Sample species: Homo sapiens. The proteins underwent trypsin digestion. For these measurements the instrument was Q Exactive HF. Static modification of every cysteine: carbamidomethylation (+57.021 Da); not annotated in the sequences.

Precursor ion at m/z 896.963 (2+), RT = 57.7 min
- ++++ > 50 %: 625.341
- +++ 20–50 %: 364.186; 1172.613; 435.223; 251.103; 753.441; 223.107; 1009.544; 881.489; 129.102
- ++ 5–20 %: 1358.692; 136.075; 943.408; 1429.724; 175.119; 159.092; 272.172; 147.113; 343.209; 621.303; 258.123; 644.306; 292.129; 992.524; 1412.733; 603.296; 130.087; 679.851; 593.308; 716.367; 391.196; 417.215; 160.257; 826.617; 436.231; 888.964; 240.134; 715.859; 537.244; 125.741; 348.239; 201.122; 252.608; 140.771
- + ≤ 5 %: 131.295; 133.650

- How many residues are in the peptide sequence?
  Peptide length = 15 residues.

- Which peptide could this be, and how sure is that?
  SYLAWYQQKPGQAPR
Conf.: high, 99%

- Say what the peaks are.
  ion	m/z
y6	625.341
b3	364.186
y10	1172.613
b4	435.223
b2	251.103
y7	753.441
a2	223.107
y9	1009.544
y8	881.489
y11	1358.692
Imm-Y	136.075
y12	1429.724
y1	175.119
Imm-W	159.092
y2	272.172
y3	343.209
b5	621.303
int. AW	258.123
int. YQ	292.129
y9-17	992.524
b5-18	603.296
y11^2+	679.851
a5	593.308
b4-18	417.215